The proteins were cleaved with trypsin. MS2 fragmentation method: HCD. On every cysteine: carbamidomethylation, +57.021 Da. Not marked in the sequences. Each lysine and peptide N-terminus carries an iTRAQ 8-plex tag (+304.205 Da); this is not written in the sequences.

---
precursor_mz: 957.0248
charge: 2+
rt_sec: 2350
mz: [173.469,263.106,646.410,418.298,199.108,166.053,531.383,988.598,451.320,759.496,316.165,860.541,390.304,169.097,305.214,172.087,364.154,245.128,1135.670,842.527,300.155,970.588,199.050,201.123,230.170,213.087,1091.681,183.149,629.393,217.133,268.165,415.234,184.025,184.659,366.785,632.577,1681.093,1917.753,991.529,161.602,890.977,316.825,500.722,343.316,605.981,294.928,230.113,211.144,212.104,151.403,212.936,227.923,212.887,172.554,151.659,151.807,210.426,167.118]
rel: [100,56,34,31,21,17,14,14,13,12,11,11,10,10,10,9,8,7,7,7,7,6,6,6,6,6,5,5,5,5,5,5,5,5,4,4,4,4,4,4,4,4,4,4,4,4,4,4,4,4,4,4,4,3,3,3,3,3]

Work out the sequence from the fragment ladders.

With m/z 957.0248 and charge 2+, the precursor has a neutral mass of 1912.035 Da.

With water plus a proton (19.018) as the starting point, the y ladder from the C-terminus reads:
y1 166.053: +147.035 = M(+15.99)
y2 263.106: +97.053 = P
y3 364.154: +101.048 = T
Remainder from the last y ion to MH+: 1548.89 = an unread stretch

b series from the N-terminal end, starting value H+ (1.007):
b1 418.298: +417.291 = L/I with the terminal +304.21
b2 531.383: +113.085 = L/I
b3 646.410: +115.027 = D
b4 759.496: +113.086 = L/I
b5 860.541: +101.045 = T
b6 988.598: +128.057 = Q
b7 1135.670: +147.072 = F

From b 1135.670, y 364.154 and the neutral mass: 414.23 = an unread stretch

Together the steps give LLDLTQF(414.23 Da)TPM(+15.99), with each open stretch written as its mass. Leu and Ile weigh the same, so both are written L.

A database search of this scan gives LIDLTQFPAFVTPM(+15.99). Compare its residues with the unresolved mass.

414.23 = PAFV (calculated 414.227)
Its calculated mass is 1912.032 Da, and the precursor gives 1912.035.

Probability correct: 0.99
Marked peaks: 166.053 (y1) | 169.097 (internal-PA) | 199.108 (y2-CH4SO) | 201.123 (internal-VT) | 212.104 (internal-TQ-H2O) | 217.133 (internal-FP-CO) | 230.113 (internal-TQ) | 245.128 (internal-FP) | 263.106 (y2) | 300.155 (y3-CH4SO) | 305.214 (tag ion) | 316.165 (internal-FPA) | 364.154 (y3) | 390.304 (a1) | 415.234 (internal-PAFV) | 418.298 (b1) | 531.383 (b2) | 646.410 (b3) | 759.496 (b4) | 842.527 (b5-H2O) | 860.541 (b5) | 970.588 (b6-H2O) | 988.598 (b6) | 1135.670 (b7)